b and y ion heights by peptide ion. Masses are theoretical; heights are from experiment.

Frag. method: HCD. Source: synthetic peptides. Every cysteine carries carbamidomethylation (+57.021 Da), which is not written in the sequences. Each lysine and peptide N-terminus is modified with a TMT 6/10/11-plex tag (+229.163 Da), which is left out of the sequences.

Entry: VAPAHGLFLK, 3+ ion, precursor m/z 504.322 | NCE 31
(329.239 20) = b1;
(353.216 390) = b5^2;
(376.276 250) = y1;
(381.727 999) = b6^2;
(400.276 70) = b2;
(438.269 290) = b7^2;
(472.300 80) = y6^2;
(489.360 310) = y2;
(497.328 20) = b3;
(511.803 130) = b8^2;
(556.345 20) = y8^2;
(568.366 579) = b4;
(591.863 20) = y9^2;
(636.428 470) = y3;
(705.424 40) = b5;
(749.512 140) = y4;
(762.446 10) = b6;
(806.534 360) = y5

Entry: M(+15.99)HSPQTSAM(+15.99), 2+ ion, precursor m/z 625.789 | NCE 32
(166.053 999) = y1;
(237.090 549) = y2;
(324.122 180) = y3;
(413.708 390) = b5^2;
(425.170 140) = y4;
(464.231 270) = b6^2;
(507.747 190) = b7^2;
(514.265 240) = b2;
(543.266 180) = b8^2;
(601.297 839) = b3;
(650.281 170) = y6;
(826.408 390) = b5

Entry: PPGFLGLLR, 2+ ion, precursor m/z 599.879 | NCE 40
(175.119 969) = y1;
(288.203 80) = y2;
(327.223 60) = b1;
(401.287 30) = y3;
(436.771 30) = y8^2;
(458.309 100) = y4;
(481.297 110) = b3;
(571.393 70) = y5;
(628.366 490) = b4;
(718.461 50) = y6;
(741.450 200) = b5;
(775.482 140) = y7;
(798.471 959) = b6;
(872.535 999) = y8;
(911.555 619) = b7

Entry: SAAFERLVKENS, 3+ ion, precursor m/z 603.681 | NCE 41
(106.050 20) = y1;
(220.093 30) = y2;
(317.202 300) = b1;
(388.239 450) = b2;
(446.248 400) = b6^2;
(459.276 999) = b3;
(502.790 80) = b7^2;
(537.827 290) = y7^2;
(552.324 70) = b8^2;
(602.348 130) = y8^2;
(606.345 669) = b4;
(675.883 40) = y9^2;
(706.393 440) = y4;
(711.401 70) = y10^2;
(735.387 430) = b5;
(746.920 150) = y11^2;
(805.462 310) = y5;
(918.546 220) = y6

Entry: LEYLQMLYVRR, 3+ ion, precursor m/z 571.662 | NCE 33
(166.114 20) = y2^2;
(175.119 999) = y1;
(215.648 40) = y3^2;
(297.180 140) = y4^2;
(331.220 80) = y2;
(343.254 120) = b1;
(353.722 150) = y5^2;
(419.242 200) = y6^2;
(430.288 140) = y3;
(472.297 460) = b2;
(483.271 170) = y7^2;
(539.813 60) = y8^2;
(593.352 400) = y4;
(621.345 230) = y9^2;
(635.360 949) = b3;
(685.866 160) = y10^2;
(706.436 160) = y5;
(748.444 490) = b4;
(769.934 509) = b10^2;
(837.476 110) = y6;
(876.503 430) = b5;
(965.535 30) = y7;
(1007.543 160) = b6;
(1120.627 50) = b7;
(1283.691 10) = b8;
(1382.759 20) = b9

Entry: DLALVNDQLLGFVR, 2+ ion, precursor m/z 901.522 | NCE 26
(175.119 220) = y1;
(274.187 30) = y2;
(345.197 390) = b1;
(421.256 30) = y3;
(458.281 360) = b2;
(478.277 160) = y4;
(529.318 430) = b3;
(591.361 90) = y5;
(642.402 450) = b4;
(704.445 50) = y6;
(741.471 420) = b5;
(832.504 999) = y7;
(855.514 40) = b6;
(947.531 90) = y8;
(970.541 919) = b7;
(1061.574 380) = y9;
(1098.599 40) = b8;
(1160.642 340) = y10;
(1211.683 100) = b9;
(1273.726 270) = y11;
(1324.767 150) = b10;
(1344.763 230) = y12;
(1457.848 190) = y13;
(1528.857 40) = b12;
(1627.926 140) = b13

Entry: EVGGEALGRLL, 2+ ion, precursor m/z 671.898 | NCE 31
(245.186 110) = y2;
(359.213 420) = b1;
(401.287 30) = y3;
(458.281 250) = b2;
(515.303 70) = b3;
(549.809 999) = b9^2;
(571.393 40) = y5;
(572.324 60) = b4;
(606.351 350) = b10^2;
(642.430 300) = y6;
(701.367 400) = b5;
(772.404 370) = b6;
(828.494 50) = y8;
(885.515 480) = y9;
(942.509 90) = b8;
(984.584 340) = y10

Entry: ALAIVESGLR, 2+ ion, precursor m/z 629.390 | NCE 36
(175.119 739) = y1;
(288.203 30) = y2;
(301.207 809) = b1;
(345.224 70) = y3;
(414.291 529) = b2;
(432.257 999) = y4;
(485.328 709) = b3;
(561.299 110) = y5;
(598.413 859) = b4;
(660.367 190) = y6;
(697.481 480) = b5;
(773.452 230) = y7;
(826.524 470) = b6;
(844.489 420) = y8;
(913.556 90) = b7;
(957.573 350) = y9;
(970.577 220) = b8